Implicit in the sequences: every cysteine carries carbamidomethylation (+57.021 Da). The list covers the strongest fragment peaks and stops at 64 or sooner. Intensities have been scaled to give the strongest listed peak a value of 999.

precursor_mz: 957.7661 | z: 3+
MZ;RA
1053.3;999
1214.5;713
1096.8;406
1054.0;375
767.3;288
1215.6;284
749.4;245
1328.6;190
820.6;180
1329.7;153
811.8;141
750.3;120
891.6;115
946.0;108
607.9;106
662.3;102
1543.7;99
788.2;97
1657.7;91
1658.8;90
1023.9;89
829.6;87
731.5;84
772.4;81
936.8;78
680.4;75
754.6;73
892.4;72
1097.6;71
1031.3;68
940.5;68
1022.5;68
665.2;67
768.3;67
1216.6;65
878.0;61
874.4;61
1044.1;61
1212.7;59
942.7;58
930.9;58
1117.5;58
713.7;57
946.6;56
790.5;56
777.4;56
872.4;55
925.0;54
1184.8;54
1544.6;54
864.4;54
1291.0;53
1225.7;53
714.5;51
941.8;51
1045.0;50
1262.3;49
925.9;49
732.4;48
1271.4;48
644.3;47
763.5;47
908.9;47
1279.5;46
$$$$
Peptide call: QTTDSFSPGTGSMM[Oxidation]VNPYPDFFTSLK
Match confidence: 0.60
Lower-ranked matches: QTTDSFSPGTGSM[Oxidation]MVNPYPDFFTSLK [0.30]
Positional isomers that this scan does not fully resolve.
Neutral mass: 2870.276 Da
Assigned peaks (first sequence):
| m/z | ion |
|---|---|
| 1117.5 | y(9) |
| 1214.5 | y(10) |
| 607.9 | y(10)²⁺ |
| 1328.6 | y(11) |
| 788.2 | y(13)²⁺ |
| 1053.3 | y(19)²⁺ |
| 1096.8 | y(20)²⁺ |
| 680.4 | b(6) |
| 767.3 | b(7) |
| 864.4 | b(8) |
| 1022.5 | b(10) |
| 1543.7 | b(15) |
| 772.4 | b(15)²⁺ |
| 1657.7 | b(16) |
| 829.6 | b(16)²⁺ |
| 878.0 | b(17)²⁺ |
| 1212.7 | b(22)²⁺ |
| 662.3 | b(6)-H2O |
| 749.4 | b(7)-H2O |
| 1279.5 | b(13)-H2O |
| 763.5 | b(15)-H2O²⁺ |
| 820.6 | b(16)-H2O²⁺ |
| 768.3 | b(7) 13C |
| 1215.6 | y(10) 13C |
| 1329.7 | y(11) 13C |
| 1544.6 | b(15) 13C |
| 1658.8 | b(16) 13C |

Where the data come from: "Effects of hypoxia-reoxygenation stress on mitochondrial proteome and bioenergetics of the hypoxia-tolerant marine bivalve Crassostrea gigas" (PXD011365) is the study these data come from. The sample originates from Magallana gigas. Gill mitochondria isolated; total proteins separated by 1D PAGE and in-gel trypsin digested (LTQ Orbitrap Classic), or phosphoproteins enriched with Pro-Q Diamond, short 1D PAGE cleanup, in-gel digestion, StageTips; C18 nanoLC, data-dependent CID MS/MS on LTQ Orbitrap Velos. Digestion protease: trypsin. Fragment masses are of low resolution, good to about 0.5 m/z.